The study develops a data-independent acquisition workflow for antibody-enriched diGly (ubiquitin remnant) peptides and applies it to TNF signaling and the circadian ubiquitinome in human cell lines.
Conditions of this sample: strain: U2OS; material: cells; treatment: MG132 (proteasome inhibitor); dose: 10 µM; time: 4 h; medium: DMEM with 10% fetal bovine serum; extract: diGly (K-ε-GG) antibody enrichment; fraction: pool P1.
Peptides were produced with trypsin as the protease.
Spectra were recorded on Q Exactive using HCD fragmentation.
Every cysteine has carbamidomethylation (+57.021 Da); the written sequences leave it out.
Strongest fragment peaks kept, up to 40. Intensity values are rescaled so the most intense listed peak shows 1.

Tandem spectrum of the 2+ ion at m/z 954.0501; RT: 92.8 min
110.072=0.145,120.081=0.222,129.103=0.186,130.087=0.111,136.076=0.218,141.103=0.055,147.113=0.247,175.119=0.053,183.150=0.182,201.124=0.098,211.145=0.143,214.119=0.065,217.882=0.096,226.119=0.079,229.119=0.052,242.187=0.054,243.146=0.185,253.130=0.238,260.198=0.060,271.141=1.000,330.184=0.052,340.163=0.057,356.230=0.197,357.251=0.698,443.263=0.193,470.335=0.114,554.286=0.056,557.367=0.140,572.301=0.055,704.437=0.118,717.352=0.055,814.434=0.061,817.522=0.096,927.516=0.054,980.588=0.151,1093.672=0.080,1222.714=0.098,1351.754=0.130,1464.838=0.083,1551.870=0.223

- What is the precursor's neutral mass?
  The expression (m/z − 1.00728) × 2 evaluates to 1906.086 Da.

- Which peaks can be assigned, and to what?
  147.11 y1 +K; 260.20 y2 +I; 357.25 y3 +P; 470.34 y4 +L; 557.37 y5 +S; 704.44 y6 +F; 817.52 y7 +L; 980.59 y8 +Y; 1093.67 y9 +I; 1222.71 y10 +E; 1351.75 y11 +E; 1464.84 y12 +L; 1551.87 y13 +S; 356.23 b2 +IK[GG]; 443.26 b3 +S; 814.43 b6 +LEE; 927.52 b7 +I; 129.10 y1-H2O; 130.09 y1-NH3; 242.19 y2-H2O; 183.15 int. LP-CO; 201.12 int. SL; 211.15 int. LP; 120.08 immonium F; 136.08 immonium Y

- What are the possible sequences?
  IK[GG]SLEEIYLFSLPIK
Estimated probability: 99%
Lower-ranked matches: -

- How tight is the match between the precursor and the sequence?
  The calculated value is m/z 954.0481, and the resulting error is +2.1 ppm.

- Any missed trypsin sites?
  The peptide contains none.